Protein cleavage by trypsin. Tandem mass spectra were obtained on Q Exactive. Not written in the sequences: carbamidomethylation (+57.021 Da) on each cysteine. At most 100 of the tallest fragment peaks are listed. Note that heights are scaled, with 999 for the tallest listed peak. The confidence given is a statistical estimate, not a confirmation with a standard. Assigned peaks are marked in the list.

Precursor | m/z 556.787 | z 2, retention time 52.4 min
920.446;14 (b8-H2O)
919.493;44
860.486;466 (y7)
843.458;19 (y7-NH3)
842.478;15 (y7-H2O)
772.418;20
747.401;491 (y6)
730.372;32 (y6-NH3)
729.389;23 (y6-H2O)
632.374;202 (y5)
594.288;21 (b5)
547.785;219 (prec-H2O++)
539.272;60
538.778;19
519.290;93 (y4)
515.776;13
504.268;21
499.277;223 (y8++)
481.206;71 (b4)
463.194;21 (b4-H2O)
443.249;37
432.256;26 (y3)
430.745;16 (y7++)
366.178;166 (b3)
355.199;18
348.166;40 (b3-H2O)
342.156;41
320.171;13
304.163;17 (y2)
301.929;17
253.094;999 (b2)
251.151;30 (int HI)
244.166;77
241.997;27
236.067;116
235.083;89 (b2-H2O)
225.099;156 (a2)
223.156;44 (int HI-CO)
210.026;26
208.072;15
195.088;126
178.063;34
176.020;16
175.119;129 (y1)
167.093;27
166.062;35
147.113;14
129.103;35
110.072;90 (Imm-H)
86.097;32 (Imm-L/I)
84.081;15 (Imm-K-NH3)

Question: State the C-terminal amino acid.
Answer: That is arginine (R).

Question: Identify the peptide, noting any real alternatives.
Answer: DHIDLSKER (secure, 99%)

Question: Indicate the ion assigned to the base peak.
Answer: The ion b2 gives the peak at m/z 253.094; it corresponds to the first 2 residues (DH), charge 1+.

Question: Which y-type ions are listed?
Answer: y1, y2, y3, y4, y5, y6, y7 and y8.

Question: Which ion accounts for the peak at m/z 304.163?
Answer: That peak, m/z 304.163, is y2: the last 2 residues (ER), charge 1+.